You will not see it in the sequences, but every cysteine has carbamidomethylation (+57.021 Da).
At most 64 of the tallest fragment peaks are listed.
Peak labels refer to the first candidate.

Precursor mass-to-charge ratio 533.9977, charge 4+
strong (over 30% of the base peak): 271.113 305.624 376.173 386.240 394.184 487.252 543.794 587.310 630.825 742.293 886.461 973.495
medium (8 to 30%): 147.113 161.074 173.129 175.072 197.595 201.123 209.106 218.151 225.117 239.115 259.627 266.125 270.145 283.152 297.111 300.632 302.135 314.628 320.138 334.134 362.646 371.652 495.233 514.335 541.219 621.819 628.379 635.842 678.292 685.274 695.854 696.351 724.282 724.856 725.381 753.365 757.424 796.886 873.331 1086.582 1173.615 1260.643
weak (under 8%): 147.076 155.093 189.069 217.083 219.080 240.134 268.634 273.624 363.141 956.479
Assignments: y1+ = 147.113, y2+ = 218.151, y4+ = 386.240, y5+ = 514.335, y6+ = 628.379, y7+ = 757.424, y8+ = 886.461, y9+ = 973.495, y9++ = 487.252, y10+ = 1086.582, y10++ = 543.794, y11+ = 1173.615, y11++ = 587.310, y12+ = 1260.643, y12++ = 630.825, y13++ = 696.351, y14++ = 724.856, y15++ = 753.365, y16++ = 796.886, b2+ = 266.125, b3+ = 394.184, b3++ = 197.595, b4+ = 541.219, b4++ = 271.113, b5++ = 314.628, b6+ = 685.274, b7+ = 742.293, b7++ = 371.652, b8+ = 873.331, y2-NH3+ = 201.123, y12-H2O++ = 621.819, b3-H2O+ = 376.173, b5-H2O++ = 305.624, b6-H2O++ = 334.134, b7-CH4SO+ = 678.292, b7-H2O+ = 724.282, b7-H2O++ = 362.646, b7-NH3++ = 363.141, int. SS-CO = 147.076, int. GM-CO = 161.074, int. SS = 175.072, int. GM = 189.069, int. SE = 217.083, int. MS = 219.080, int. PAA = 240.134
Top candidate: HQQM(ox)SGGMSSLSEENKPAAK
Confidence in the match: confident, 99%
Mods: oxidation on M4; Elemental formula: C85H141N27O33S2; Share of listed intensity explained: 84%; Bond coverage: 17 of 19; Protein match: Cell division protein FtsZ (ftsZ, A0A6L9JQG4); Protein positions: 340-359; Species: Photorhabdus laumondii; Precursor neutral mass: 2131.962 Da; Order not shown by the fragments: H1-Q2, P17-A18

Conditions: Source organism: Photorhabdus laumondii. Protease used: trypsin. Spectrometer: Q Exactive.